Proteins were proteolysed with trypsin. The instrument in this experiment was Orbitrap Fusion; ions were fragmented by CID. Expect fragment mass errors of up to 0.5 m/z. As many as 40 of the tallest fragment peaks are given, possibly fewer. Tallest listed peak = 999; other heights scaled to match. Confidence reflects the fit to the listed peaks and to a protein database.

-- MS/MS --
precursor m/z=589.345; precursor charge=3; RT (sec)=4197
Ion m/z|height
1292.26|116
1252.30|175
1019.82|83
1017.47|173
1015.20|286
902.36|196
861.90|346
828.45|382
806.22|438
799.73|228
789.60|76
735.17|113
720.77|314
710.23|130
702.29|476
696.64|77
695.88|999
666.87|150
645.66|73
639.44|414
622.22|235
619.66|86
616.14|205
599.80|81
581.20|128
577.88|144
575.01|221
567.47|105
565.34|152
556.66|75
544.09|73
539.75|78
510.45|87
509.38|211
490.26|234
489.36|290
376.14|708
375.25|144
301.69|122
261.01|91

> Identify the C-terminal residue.
Lysine (K)

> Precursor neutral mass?
From (m/z − 1.00728) × 3 we get 1765.013 Da.

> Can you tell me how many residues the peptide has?
11 residues.

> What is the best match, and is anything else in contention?
(tmt)-IEGFLDIMEIK(tmt) (99%)

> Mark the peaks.
y4(2+) 375.25
y1 376.14
y2 or y6(2+) 489.36
b7(2+) 509.38
b8(2+) 575.01
y8(2+) 619.66
b9(2+) 639.44
b10(2+) 695.88
b5 789.60
b7 1017.47

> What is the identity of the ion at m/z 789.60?
Peak m/z 789.60 -> b5: the first 5 residues (IEGFL), charge 1+.

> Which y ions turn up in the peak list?
y1, y4 and y8.